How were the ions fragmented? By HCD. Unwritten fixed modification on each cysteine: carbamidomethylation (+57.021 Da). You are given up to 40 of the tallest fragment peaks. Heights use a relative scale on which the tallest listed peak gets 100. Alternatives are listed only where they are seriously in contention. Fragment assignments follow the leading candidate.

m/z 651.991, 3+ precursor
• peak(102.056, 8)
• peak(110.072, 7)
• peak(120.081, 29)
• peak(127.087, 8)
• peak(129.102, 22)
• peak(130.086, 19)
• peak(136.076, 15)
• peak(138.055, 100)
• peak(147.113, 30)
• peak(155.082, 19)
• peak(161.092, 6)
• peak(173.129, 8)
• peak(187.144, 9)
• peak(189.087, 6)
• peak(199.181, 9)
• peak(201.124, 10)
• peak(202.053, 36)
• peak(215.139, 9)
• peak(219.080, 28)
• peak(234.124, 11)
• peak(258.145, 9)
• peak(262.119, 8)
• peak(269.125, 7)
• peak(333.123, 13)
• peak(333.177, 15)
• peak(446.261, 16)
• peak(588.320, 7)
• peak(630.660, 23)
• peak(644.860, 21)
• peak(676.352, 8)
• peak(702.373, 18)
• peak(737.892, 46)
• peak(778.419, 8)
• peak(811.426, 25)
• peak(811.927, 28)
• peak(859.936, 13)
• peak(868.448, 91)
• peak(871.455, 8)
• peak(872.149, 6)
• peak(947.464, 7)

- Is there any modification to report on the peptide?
  Yes. To report: oxidation on M2.

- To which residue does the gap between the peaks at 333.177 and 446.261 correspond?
  The interval measures 113.084 and matches leucine or isoleucine (L/I), residue mass 113.084.

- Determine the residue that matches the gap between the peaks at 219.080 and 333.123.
  The difference is 114.043, which corresponds to asparagine (N), residue mass 114.043.

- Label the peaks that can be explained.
  y1+ +K at 147.113, y3+ +GE at 333.177, y4+ +L at 446.261, y6+ +TE at 676.352, y10++ at 588.320, y11++ +I at 644.860, y12++ +D at 702.373, y13++ +A at 737.892, y14++ +F at 811.426, y15++ +N at 868.448, b2+ +AM(+15.99) at 219.080, b3+ +N at 333.123, y1-H2O+ at 129.102, y1-NH3+ at 130.086, y2-H2O+ at 258.145, y15-NH3++ at 859.936, b2-CH4SO+ at 155.082, b3-CH4SO+ at 269.125, parent-CH4SO+++ at 630.660, int. TI-CO at 187.144, int. TI at 215.139, int. NF-CO at 234.124, int. NF at 262.119, E immonium at 102.056, F immonium at 120.081, y14++ iso1 at 811.927

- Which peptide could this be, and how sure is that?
  1. AM(+15.99)NFADIERTITELGEK - 0.99

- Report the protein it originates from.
  Dihydrolipoyllysine-residue succinyltransferase component of 2-oxoglutarate dehydrogenase complex, mitochondrial (DLST, P36957), residues 337 to 353.